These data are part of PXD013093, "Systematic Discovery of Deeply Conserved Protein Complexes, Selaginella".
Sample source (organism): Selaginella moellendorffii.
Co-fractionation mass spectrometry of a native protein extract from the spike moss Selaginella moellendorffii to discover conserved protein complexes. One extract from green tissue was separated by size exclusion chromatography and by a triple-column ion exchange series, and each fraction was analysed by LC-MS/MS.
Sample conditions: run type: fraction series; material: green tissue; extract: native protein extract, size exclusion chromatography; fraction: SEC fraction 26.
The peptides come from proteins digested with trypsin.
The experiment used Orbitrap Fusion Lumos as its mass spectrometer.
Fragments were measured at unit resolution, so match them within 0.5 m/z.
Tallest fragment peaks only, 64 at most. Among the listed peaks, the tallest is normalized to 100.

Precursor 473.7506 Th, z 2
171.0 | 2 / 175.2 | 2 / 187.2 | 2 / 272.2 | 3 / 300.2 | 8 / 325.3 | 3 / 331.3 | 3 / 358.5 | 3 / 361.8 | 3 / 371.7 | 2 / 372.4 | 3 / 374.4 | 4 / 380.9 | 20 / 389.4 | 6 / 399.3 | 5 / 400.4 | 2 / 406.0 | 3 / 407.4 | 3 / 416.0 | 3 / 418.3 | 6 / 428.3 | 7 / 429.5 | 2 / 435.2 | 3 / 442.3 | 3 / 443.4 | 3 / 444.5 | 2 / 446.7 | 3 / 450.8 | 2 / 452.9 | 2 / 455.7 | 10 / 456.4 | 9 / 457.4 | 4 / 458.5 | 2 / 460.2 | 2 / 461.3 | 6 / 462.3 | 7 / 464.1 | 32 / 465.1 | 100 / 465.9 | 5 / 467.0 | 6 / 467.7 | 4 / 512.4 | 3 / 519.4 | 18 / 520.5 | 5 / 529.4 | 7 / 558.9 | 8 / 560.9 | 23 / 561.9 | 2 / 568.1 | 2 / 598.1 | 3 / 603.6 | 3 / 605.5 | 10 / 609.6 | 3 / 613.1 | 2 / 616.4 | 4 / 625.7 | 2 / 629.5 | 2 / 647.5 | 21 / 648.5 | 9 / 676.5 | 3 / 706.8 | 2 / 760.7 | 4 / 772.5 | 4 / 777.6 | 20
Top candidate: DALQTSGVR
Match probability: 99%
Theoretical neutral mass: 945.4880 Da; Mass error: -1.4 ppm; Matched intensity: 49%; Backbone bonds with an ion: 6 of 8; Precursor neutral mass: 945.487 Da; Residues whose order the peaks leave open: D1-A2, G7-V8
Peak annotations:
- prec-H2O++, 465.1
- y6+, 647.5
- y7++, 380.9
- y5+, 519.4
- y6+ M+1, 648.5
- b3+, 300.2
- b4+, 428.3
- b5+, 529.4
- y4+, 418.3
- y5+ M+1, 520.5
- b6+, 616.4
- b8+, 772.5
- y3+, 331.3
- b5-NH3+, 512.4
- a3+, 272.2
- b4+ M+1, 429.5
- y6-H2O+, 629.5
- b2+, 187.2
- y1+, 175.2